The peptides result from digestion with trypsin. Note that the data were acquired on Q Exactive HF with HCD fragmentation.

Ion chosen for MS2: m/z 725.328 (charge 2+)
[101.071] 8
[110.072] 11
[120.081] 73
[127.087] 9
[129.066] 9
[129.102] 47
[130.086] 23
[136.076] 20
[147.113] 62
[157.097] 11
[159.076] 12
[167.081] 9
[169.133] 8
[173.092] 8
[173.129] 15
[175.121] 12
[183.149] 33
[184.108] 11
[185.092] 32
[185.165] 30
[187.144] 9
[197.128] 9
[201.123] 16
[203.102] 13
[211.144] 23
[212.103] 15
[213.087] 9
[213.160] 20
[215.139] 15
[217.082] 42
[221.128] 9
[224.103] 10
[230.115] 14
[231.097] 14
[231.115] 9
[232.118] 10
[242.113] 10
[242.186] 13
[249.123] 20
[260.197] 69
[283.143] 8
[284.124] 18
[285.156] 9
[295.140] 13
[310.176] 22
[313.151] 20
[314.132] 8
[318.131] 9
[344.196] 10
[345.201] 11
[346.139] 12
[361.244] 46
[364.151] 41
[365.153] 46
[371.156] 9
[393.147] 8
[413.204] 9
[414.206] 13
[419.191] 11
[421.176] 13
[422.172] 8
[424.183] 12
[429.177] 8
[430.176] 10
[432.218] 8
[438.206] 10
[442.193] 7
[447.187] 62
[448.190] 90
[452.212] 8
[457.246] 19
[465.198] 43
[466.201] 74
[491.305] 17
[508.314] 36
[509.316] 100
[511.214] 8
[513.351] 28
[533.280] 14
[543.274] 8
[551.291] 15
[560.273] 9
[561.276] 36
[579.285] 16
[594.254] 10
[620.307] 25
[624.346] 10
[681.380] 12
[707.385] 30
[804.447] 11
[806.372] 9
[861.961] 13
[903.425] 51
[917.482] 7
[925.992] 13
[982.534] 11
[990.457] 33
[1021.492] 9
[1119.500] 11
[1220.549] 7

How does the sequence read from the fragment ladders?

The neutral mass of the precursor (m/z 725.328, 2+) is 1448.641 Da.

y series from the C-terminal end, starting value H2O + H+ (19.018):
y1 147.113: +128.095 = K
y2 310.176: +163.063 = Y
y3 457.246: +147.070 = F
y4 620.307: +163.061 = Y
y ion 806.372: +186.065 = a gap consistent with W, or A + D, or E + G
y ion 903.425: +97.053 = P
y ion 990.457: +87.032 = S
y ion 1119.500: +129.043 = E
y ion 1220.549: +101.049 = T
Step from the last y ion to MH+: 229.10 = a gap consistent with Q + T

b series, N-terminal residue first, counted from a proton (1.007):
b ion 129.066: +128.059 = a gap consistent with Q, or A + G
b ion 230.115: +101.049 = T

So far the sequence reads [gap 128.059]TTESP[gap 186.065]YFYK, with masses in place of the unread parts.

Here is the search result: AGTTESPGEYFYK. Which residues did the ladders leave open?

Gap 128.059 -> AG (128.059)
Gap 186.065 -> GE (186.064)
Whole peptide: calculated 1448.646 Da, measured 1448.641.

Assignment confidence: almost certain
Peak labels: 147.113 (y1), 310.176 (y2), 457.246 (y3), 620.307 (y4), 806.372 (y6), 903.425 (y7), 452.212 (y7++), 990.457 (y8), 1119.500 (y9), 1220.549 (y10), 129.066 (b2), 230.115 (b3), 129.102 (y1-H2O), 130.086 (y1-NH3), 212.103 (b3-H2O), 313.151 (b4-H2O), 442.193 (b5-H2O), 101.071 (a2), 224.103 (internal-SPG-H2O), 242.113 (internal-SPG), 284.124 (internal-PGE), 318.131 (internal-TES), 371.156 (internal-ESPG), 447.187 (internal-PGEY), 594.254 (internal-PGEYF), 120.081 (immonium F), 136.076 (immonium Y)